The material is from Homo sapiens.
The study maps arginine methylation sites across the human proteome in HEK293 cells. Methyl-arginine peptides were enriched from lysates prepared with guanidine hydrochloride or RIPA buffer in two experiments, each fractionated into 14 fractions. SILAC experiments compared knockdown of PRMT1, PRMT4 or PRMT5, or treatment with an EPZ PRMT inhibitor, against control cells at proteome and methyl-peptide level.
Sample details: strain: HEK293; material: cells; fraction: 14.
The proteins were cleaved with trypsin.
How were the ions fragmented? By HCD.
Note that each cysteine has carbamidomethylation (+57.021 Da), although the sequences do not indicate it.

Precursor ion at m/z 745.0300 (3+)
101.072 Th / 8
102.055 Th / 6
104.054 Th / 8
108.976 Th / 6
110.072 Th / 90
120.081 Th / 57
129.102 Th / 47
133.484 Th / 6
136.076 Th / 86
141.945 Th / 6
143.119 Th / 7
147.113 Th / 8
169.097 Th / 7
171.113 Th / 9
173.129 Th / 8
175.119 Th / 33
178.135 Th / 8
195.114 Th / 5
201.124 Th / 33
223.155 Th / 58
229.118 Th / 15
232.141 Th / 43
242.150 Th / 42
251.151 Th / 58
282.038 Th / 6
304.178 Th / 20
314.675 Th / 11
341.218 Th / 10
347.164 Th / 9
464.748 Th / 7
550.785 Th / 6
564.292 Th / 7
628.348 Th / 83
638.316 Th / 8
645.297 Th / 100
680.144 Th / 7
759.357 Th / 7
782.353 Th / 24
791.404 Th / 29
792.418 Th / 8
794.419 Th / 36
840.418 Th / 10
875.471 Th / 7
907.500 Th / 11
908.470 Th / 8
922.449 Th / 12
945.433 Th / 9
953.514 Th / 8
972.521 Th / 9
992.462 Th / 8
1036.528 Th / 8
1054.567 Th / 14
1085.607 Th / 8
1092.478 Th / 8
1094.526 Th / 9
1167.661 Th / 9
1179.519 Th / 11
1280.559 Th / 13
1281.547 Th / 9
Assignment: HLAGLFNSITSFYHPSNN[+0.9840]GR
Assignment confidence: confident
Modifications: deamidation on N18 | Formula: C100H145N29O30 | Theoretical neutral mass: 2232.0712 Da | Precursor mass error: -1.4 ppm | Intensity explained: 62% | Protein: Proteasome activator complex subunit 4 (PSME4, Q14997) | Position in protein: 329-348 | Precursor neutral mass: 2232.068 Da | Order not fixed by the main ion series: H1-L2, A3-I9, P15-N17
Peak assignments:
- 175.119: y1
- 232.141: y2
- 347.164: y3
- 645.297: y6
- 782.353: y7
- 945.433: y8
- 1092.478: y9
- 1179.519: y10
- 1280.559: y11
- 251.151: b2
- 953.514: b9
- 1054.567: b10
- 304.178: b3-H2O
- 992.462: b18-H2O^2+
- 223.155: a2
- 143.119: internal-GL-CO
- 171.113: internal-GL
- 173.129: internal-SI-CO
- 201.124: internal-SI
- 242.150: internal-LAG
- 110.072: Imm-H
- 120.081: Imm-F
- 136.076: Imm-Y